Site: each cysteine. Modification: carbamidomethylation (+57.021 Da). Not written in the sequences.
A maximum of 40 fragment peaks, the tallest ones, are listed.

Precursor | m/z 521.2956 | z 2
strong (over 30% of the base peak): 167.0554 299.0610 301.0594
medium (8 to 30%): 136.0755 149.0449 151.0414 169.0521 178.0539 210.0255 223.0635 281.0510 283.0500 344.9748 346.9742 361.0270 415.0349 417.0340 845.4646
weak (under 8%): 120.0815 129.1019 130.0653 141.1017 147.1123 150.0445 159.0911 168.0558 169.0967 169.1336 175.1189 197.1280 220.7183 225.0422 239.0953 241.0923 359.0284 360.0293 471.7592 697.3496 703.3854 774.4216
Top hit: VPAAQLWTR
Conf.: very likely, 90%
Not ruled out: none
Mods: none | Formula: C48H76N14O12 | Theoretical neutral mass: 1040.5767 Da | Bond coverage: 5 of 8 | Neutral mass: 1040.577 Da
Assignments: imm(W) at 159.0911 | a2 at 169.1336 | y1 at 175.1189 | b2 at 197.1280 | y8 2+ at 471.7592 | y5 at 703.3854 | y6 at 774.4216 | y7 at 845.4646

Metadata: Proteolysis was carried out with trypsin. MS used: Orbitrap Fusion. Multiply charged fragments may be listed at their singly charged m/z, since the data were charge-deconvoluted.